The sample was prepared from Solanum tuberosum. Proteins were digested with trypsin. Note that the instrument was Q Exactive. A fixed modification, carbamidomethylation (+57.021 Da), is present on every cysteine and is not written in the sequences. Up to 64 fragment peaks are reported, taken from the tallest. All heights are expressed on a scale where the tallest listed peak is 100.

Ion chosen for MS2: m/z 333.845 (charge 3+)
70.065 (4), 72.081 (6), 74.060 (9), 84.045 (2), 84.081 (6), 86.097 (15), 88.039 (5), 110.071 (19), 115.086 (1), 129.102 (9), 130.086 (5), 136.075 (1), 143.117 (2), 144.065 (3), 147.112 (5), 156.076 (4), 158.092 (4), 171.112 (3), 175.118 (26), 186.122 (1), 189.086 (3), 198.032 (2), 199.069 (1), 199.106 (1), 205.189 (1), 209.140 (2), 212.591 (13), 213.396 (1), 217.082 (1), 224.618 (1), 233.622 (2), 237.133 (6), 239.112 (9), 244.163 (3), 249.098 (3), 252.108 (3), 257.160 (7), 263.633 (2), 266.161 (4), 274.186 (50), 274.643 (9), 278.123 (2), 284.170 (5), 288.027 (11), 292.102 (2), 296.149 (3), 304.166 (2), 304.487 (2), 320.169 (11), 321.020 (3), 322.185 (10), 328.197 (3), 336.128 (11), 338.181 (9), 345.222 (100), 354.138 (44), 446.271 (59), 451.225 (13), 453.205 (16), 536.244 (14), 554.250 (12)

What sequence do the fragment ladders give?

Charge 3+ and m/z 333.845 put the neutral mass of the precursor at 998.513 Da.

y series | from C-terminus | start H2O + H+ (19.018):
y1 175.118: +156.100 = R
y2 274.186: +99.068 = V
y3 345.222: +71.036 = A
y4 446.271: +101.049 = T
Final y -> MH+: 553.25 = residues left unassigned

b series from the N-terminal end, starting value H+ (1.007):
b2 217.082: +216.075 = a gap, perhaps D + T, or E + S
b3 354.138: +137.056 = H
b4 453.205: +99.067 = V
b5 554.250: +101.045 = T

Sequence with mass gaps: [216.075]HVTTAVR.

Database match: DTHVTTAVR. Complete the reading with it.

216.075: DT, 216.075 by calculation
Whole peptide: calculated 998.515 Da, measured 998.513.

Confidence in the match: confident, 99%
Fragment matches: 72.08 immonium V, 74.06 immonium T, 88.04 a1, 110.07 immonium H, 143.12 internal AV-CO, 158.09 y1-NH3, 171.11 internal AV, 175.12 y1, 189.09 a2, 199.07 b2-H2O, 209.14 internal HV-CO, 217.08 b2, 237.13 internal HV, 239.11 internal TH, 257.16 y2-NH3, 274.19 y2, 320.17 internal THV-H2O, 328.20 y3-NH3, 336.13 b3-H2O, 338.18 internal THV, 345.22 y3, 354.14 b3, 446.27 y4, 453.21 b4, 536.24 b5-H2O, 554.25 b5